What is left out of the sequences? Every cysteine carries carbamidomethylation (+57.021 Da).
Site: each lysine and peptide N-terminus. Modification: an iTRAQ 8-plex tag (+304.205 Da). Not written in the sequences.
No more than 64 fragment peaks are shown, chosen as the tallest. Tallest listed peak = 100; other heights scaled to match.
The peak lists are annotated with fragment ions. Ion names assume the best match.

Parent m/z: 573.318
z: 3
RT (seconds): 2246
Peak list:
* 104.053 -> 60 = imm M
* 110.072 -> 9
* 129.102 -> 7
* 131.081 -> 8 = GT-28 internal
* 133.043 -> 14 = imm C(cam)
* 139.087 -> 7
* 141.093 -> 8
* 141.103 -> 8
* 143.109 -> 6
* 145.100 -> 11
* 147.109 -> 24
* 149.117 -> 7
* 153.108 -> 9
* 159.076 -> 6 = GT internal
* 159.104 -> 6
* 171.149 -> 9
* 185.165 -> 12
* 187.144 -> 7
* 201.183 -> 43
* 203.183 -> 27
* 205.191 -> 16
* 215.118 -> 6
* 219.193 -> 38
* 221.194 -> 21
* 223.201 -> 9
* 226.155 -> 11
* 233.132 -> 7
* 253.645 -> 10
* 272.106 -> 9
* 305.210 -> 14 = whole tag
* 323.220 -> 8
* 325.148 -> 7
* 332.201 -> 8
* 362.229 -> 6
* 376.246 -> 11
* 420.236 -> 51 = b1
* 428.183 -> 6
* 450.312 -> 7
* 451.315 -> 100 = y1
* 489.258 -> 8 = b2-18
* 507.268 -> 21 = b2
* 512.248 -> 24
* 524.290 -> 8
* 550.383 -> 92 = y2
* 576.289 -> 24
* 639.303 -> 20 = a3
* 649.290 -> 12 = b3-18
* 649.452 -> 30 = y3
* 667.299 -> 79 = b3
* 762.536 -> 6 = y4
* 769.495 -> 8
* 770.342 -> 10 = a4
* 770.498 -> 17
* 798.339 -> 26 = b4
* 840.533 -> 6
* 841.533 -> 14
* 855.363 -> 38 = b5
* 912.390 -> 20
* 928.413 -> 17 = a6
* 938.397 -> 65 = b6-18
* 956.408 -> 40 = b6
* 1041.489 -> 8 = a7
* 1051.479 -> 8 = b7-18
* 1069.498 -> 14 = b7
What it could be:
* DSCMGTLVVK (confident)
PTMs: only the fixed ones
Chemical formula: C59[13C]14H128N18[15N]2O22S2
Calculated mass: 1716.9364 Da
Measured neutral mass: 1716.932 Da

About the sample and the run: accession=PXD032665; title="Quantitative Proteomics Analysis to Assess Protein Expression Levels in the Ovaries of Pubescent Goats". The material is from Capra hircus. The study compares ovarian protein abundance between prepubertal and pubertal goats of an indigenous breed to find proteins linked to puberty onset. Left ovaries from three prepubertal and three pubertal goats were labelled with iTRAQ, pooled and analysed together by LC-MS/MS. Conditions of this sample: strain: Anhui white goat; material: ovary; itraq mix: prepubertal and pubertal ovaries. Protease for the digest: trypsin. Mass spectrometer: Q Exactive HF.